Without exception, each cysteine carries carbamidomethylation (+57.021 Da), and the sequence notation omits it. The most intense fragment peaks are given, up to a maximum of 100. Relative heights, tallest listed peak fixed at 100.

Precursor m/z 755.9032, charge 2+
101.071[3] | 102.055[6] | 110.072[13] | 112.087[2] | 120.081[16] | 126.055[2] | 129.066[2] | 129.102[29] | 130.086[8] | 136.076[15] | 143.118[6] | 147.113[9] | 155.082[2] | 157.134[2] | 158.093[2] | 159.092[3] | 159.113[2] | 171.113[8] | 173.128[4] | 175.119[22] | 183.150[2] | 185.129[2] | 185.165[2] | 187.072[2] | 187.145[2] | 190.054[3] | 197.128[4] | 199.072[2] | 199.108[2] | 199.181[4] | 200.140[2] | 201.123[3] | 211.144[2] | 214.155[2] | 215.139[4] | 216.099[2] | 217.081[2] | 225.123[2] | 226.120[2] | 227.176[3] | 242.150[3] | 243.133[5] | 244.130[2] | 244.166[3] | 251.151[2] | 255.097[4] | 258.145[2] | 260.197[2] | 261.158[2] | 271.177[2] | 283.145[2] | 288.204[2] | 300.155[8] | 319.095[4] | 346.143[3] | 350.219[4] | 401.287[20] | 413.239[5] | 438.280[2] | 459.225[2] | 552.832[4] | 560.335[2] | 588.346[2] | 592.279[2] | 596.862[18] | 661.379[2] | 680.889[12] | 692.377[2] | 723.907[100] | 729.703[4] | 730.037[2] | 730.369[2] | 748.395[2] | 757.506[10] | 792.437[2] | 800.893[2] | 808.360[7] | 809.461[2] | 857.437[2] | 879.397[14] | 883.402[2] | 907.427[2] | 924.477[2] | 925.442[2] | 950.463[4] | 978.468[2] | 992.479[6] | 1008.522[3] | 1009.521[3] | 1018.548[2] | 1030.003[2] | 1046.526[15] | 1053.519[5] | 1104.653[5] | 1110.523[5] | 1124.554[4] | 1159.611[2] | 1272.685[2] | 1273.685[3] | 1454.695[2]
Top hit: (ac)-M(ox)EAPLRPAADILR
Estimated confidence: 98%
Elemental formula: C65H111N19O20S; Theoretical neutral mass: 1509.7973 Da; Precursor mass error: -3.6 ppm; Source protein: Mitogen-activated protein kinase kinase kinase kinase 5 (MAP4K5, Q9Y4K4); Location: 1-13; Species: Homo sapiens; Order not fixed by the main ion series: A3-D10
Marked peaks: immonium E 102.055, immonium R-NH3 112.087, y1-NH3 158.093, y1 175.119, b1 190.054, b2-CH4SO 255.097, y2-NH3 271.177, y2 288.204, b2 319.095, y3 401.287, y10-NH3++ 552.832, y11-NH3++ 588.346, y11++ 596.862, y12++ 661.379, b6-CH4SO 692.377, parent-CH4SO++ 723.907, b8-NH3 907.427, b9-NH3 978.468, b10-CH4SO 1046.526, y10-NH3 1104.653, b10 1110.523, b11-CH4SO 1159.611

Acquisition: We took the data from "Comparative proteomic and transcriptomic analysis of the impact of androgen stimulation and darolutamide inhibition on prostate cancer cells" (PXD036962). organism=Homo sapiens. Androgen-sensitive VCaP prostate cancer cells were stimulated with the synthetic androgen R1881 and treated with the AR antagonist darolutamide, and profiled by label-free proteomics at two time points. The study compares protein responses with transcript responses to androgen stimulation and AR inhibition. Recorded for this sample: strain: VCaP; material: prostate cancer cell line. Protease used: trypsin. Data were collected with HCD fragmentation on Q Exactive Plus.